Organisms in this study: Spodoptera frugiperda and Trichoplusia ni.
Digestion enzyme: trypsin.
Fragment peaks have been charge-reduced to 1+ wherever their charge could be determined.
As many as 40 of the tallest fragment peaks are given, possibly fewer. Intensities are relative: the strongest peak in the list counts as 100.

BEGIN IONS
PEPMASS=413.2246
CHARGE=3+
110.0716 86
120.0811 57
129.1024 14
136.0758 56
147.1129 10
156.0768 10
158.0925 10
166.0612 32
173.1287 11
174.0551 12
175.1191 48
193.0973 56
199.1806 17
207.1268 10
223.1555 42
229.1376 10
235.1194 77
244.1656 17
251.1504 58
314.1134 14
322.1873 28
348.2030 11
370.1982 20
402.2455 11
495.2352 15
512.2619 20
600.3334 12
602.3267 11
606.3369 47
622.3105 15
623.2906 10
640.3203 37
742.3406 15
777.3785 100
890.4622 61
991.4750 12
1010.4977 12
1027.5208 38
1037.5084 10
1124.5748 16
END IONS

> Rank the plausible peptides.
LPHLHQW[Trp->Kynurenin]FR [0.90]

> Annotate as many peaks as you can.
- Imm-H, 110.0716
- Imm-F, 120.0811
- y1-NH3, 158.0925
- y1, 175.1191
- internal-HL-CO, 223.1555
- internal-PH, 235.1194
- internal-HL, 251.1504
- y2, 322.1873
- b3, 348.2030
- y3-NH3, 495.2352
- y3, 512.2619
- y4-H2O, 622.3105
- y4-NH3, 623.2906
- y4, 640.3203
- y5, 777.3785
- y6, 890.4622
- y7-NH3, 1010.4977
- y7, 1027.5208
- y8, 1124.5748

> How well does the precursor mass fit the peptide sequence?
The expected m/z is 413.2245, making the error +0.3 ppm.